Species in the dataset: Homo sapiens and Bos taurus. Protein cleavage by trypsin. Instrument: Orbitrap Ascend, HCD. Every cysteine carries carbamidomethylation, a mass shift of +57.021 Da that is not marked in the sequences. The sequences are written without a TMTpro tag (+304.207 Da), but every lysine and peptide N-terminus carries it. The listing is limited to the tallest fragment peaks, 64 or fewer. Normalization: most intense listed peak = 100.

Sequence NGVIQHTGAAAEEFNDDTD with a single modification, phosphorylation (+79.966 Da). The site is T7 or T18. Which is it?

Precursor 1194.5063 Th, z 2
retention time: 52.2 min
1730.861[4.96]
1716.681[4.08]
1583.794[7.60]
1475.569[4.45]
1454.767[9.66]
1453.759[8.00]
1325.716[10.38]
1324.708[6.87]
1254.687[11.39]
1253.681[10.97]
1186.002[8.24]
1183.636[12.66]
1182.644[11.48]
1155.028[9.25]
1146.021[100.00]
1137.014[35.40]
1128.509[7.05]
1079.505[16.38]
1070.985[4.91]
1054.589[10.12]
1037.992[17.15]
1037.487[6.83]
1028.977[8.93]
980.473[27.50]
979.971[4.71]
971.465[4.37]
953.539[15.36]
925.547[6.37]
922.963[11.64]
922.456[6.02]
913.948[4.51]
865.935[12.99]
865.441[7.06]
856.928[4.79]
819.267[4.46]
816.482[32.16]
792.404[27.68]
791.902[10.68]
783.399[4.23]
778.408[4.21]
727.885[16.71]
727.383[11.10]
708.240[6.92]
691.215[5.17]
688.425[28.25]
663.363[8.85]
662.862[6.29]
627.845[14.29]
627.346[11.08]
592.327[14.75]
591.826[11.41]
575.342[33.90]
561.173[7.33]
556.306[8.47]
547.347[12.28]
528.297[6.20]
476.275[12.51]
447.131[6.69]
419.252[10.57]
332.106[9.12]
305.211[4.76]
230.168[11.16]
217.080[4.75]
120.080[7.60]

The modified residue is T18: NGVIQHTGAAAEEFNDDT[Phospho]D. Looking at b9++ at 591.826, b12++ at 727.383 and b9 at 1182.644, the match is with T18, not with T7.

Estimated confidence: near certain, 99%
Assignments: 419.252 b1, 476.275 b2, 575.342 b3, 688.425 b4, 816.482 b5, 953.539 b6, 1054.589 b7, 1182.644 b9, 591.826 b9++, 1253.681 b10, 627.346 b10++, 1324.708 b11, 662.862 b11++, 1453.759 b12, 727.383 b12++, 791.902 b13++, 865.441 b14++, 922.456 b15++, 979.971 b16++, 1037.487 b17++, 217.080 y2-H3PO4, 332.106 y3-H3PO4, 447.131 y4-H3PO4, 561.173 y5-H3PO4, 708.240 y6-H3PO4, 856.928 b14-NH3++, 913.948 b15-NH3++, 971.465 b16-NH3++, 1028.977 b17-NH3++, 547.347 a3, 925.547 a6, 1186.002 parent-NH3++, 120.080 imm. F, 305.211 tag ion, 592.327 b9++ isotope, 627.845 b10++ isotope, 663.363 b11++ isotope, 727.885 b12++ isotope, 865.935 b14++ isotope, 922.963 b15++ isotope, 1254.687 b10 isotope, 1325.716 b11 isotope, 1454.767 b12 isotope